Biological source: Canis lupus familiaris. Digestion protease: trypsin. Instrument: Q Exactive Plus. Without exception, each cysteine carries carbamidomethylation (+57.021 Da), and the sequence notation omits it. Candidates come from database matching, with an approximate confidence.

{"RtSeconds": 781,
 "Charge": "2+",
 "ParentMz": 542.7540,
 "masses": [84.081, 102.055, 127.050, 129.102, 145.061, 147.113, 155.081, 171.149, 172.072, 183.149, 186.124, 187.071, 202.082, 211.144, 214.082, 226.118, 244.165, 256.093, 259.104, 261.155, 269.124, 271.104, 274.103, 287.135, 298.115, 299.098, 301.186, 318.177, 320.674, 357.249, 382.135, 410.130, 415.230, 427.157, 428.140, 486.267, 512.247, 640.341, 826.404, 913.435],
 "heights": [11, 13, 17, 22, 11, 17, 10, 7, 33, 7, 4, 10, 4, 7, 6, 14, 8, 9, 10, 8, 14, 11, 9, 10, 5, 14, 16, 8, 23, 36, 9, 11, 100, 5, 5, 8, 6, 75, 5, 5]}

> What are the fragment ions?
147.113: y1, 261.155: y2, 318.177: y3, 415.230: y4, 486.267: y5, 640.341: y7, 320.674: y7++, 826.404: y9, 913.435: y10, 172.072: b2, 259.104: b3, 129.102: y1-H2O, 298.115: b4-H2O, 299.098: b4-NH3, 427.157: b5-H2O, 428.140: b5-NH3, 127.050: SG-H2O internal, 145.061: SG internal, 155.081: PG internal, 187.071: GE internal, 202.082: NS internal, 226.118: PGA internal, 256.093: SGE-H2O internal, 269.124: PGN internal, 274.103: SGE internal, 84.081: imm(K-NH3), 102.055: imm(E)

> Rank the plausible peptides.
GNSGEPGAPGNK (0.99)

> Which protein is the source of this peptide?
Collagen alpha-1(I) chain (COL1A1, Q9XSJ7), residues 427 to 438; the same sequence is also encoded elsewhere (other genes: 2).

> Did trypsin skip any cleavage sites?
Missed cleavages: none.

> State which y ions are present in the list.
y1, y2, y3, y4, y5, y7, y9 and y10.

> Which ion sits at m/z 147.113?
Assignment for m/z 147.113: y1, i.e. the last residue (K), charge 1+.